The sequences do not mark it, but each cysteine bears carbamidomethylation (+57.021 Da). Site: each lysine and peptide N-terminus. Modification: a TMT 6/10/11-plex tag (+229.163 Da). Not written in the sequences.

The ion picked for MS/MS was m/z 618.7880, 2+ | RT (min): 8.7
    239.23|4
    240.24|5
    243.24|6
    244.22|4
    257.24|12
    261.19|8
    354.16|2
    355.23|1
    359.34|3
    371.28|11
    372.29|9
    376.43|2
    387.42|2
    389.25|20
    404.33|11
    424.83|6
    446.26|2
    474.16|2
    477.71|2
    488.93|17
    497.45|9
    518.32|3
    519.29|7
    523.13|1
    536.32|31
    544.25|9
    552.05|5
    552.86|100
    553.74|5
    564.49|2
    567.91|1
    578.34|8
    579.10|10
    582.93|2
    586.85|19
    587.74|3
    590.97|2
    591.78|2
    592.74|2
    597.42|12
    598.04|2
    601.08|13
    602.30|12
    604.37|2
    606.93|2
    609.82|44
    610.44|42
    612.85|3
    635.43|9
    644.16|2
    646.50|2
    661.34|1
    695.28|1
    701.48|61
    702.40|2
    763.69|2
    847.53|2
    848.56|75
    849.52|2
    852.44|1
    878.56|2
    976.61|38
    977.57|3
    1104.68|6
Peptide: EDQVM[Oxidation]QQN (prob. 99%)
Monoisotopic mass: 1235.5655 Da; Explained intensity: 48%; Bonds covered: 6 of 7; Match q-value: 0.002; Measured neutral mass: 1235.561 Da; Peptide ends: one end was not made by the enzyme; Residues whose order the peaks leave open: D2-Q3
Peak annotations:
    239.23|4 = unknown
    240.24|5 = unknown
    243.24|6 = y2-H2O
    244.22|4 = unknown
    257.24|12 = unknown
    261.19|8 = y2
    354.16|2 = unknown
    355.23|1 = unknown
    359.34|3 = b1
    371.28|11 = y3-H2O
    372.29|9 = unknown
    376.43|2 = unknown
    387.42|2 = unknown
    389.25|20 = y3
    404.33|11 = unknown
    424.83|6 = unknown
    446.26|2 = unknown
    474.16|2 = unknown
    477.71|2 = unknown
    488.93|17 = unknown
    497.45|9 = unknown
    518.32|3 = y4-H2O
    519.29|7 = y4-NH3
    523.13|1 = unknown
    536.32|31 = y4
    544.25|9 = unknown
    552.05|5 = unknown
    552.86|100 = unknown
    553.74|5 = unknown
    564.49|2 = unknown
    567.91|1 = unknown
    578.34|8 = unknown
    579.10|10 = unknown
    582.93|2 = unknown
    586.85|19 = unknown
    587.74|3 = unknown
    590.97|2 = unknown
    591.78|2 = unknown
    592.74|2 = unknown
    597.42|12 = unknown
    598.04|2 = unknown
    601.08|13 = unknown
    602.30|12 = unknown
    604.37|2 = unknown
    606.93|2 = unknown
    609.82|44 = precursor-H2O²⁺
    610.44|42 = unknown
    612.85|3 = unknown
    635.43|9 = y5
    644.16|2 = unknown
    646.50|2 = unknown
    661.34|1 = unknown
    695.28|1 = unknown
    701.48|61 = b4
    702.40|2 = b4 M+1
    763.69|2 = unknown
    847.53|2 = unknown
    848.56|75 = b5
    849.52|2 = b5 M+1
    852.44|1 = unknown
    878.56|2 = y7
    976.61|38 = b6
    977.57|3 = b6 M+1
    1104.68|6 = b7

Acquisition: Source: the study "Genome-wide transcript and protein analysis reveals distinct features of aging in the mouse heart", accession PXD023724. This one is from Mus musculus. Recorded for this sample: strain: Diversity Outbred; material: heart; mixed in run: 10 mice of ages 6, 12 and 18 months, both sexes. For digestion, trypsin was used. Fragment spectra were generated by CID and measured on Orbitrap Fusion. The fragment scans are low resolution (about ±0.5 m/z).